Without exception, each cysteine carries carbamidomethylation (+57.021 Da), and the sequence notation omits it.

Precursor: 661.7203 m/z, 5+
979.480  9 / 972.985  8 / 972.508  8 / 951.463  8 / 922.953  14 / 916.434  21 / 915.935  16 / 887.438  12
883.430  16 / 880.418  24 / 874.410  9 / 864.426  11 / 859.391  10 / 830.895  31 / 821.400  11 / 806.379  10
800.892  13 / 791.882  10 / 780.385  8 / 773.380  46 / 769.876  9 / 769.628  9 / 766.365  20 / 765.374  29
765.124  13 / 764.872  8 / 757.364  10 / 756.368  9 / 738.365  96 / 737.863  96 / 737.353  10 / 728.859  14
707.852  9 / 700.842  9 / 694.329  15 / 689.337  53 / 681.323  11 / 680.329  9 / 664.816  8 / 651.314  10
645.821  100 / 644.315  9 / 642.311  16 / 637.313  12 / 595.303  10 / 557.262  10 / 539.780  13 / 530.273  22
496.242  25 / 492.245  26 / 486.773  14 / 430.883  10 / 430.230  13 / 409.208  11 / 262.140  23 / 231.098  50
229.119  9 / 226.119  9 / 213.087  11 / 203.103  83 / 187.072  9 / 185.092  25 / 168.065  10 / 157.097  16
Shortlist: {"TEEGLQGHDHKEVALDAPSPDRTPEVSFDK": "very high"}
Mods: none; Elemental formula: C141H218N40O52; Theoretical neutral mass: 3303.5644 Da; Mass error: +0.2 ppm; Intensity explained: 70%; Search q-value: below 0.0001; Protein: Complex I intermediate-associated protein 30, mitochondrial (Ndufaf1, Q9CWX2); Location: 56-85; Organism: Mus musculus
Interpreted peaks:
- int PS-CO, 157.097
- int PS, 185.092
- int EG, 187.072
- a2, 203.103
- b2-H2O, 213.087
- int EV, 229.119
- b2, 231.098
- y2, 262.140
- y3, 409.208
- y11(3+), 430.883
- y13(3+), 492.245
- y4, 496.242
- y9(2+), 539.780
- y11-NH3(2+), 637.313
- y11(2+), 645.821
- y12-H2O(2+), 680.329
- y12(2+), 689.337
- y13-H2O(2+), 728.859
- y13(2+), 737.863
- y13(2+) iso1, 738.365
- y14-NH3(2+), 764.872
- b14(2+), 766.365
- y14(2+), 773.380
- y7, 821.400
- y15(2+), 830.895
- b16(2+), 880.418
- y16(2+), 887.438
- b17(2+), 915.935
- b17(2+) iso1, 916.434
- y17(2+), 922.953

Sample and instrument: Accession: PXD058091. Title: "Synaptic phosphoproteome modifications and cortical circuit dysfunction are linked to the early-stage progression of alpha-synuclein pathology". Sample origin: Mus musculus. Sample conditions: strain: C57; material: sensorimotor cortex homogenate; treatment: alpha-synuclein preformed fibrils; time: 3 months post-injection; extract: phosphopeptide enrichment (PolyMAC). Peptides were generated by digestion with trypsin. Instrument: Orbitrap Fusion Lumos; fragmentation: HCD.